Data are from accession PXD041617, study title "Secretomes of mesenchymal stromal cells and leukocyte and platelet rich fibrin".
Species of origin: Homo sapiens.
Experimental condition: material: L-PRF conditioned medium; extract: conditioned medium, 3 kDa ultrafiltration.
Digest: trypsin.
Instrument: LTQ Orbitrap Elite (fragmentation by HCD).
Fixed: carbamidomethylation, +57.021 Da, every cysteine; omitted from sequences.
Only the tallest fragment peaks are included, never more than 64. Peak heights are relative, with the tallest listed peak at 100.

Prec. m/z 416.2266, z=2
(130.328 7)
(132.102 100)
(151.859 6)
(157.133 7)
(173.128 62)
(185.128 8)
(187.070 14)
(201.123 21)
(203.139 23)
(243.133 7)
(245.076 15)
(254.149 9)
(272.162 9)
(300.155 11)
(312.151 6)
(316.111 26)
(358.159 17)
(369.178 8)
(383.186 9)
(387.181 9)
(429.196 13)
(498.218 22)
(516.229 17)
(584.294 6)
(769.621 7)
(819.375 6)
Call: SLADELAL
Estimated confidence: firm, 99%
Other contenders: nothing close
Chemical formula: C36H62N8O14
Monoisotopic mass: 830.4385 Da
Bond coverage: 5 of 7
Protein: L-lactate dehydrogenase B chain (LDHB, P07195)
Organism: Homo sapiens
Termini: one end was not made by the enzyme
Peak annotations: 132.102 y1, 173.128 a2, 185.128 y2-H2O, 187.070 AD internal, 201.123 b2, 203.139 y2, 243.133 EL internal, 245.076 DE internal, 254.149 b3-H2O, 272.162 b3, 300.155 LAD internal, 316.111 ADE internal, 358.159 DEL internal, 369.178 b4-H2O, 429.196 LADE internal, 498.218 b5-H2O, 516.229 b5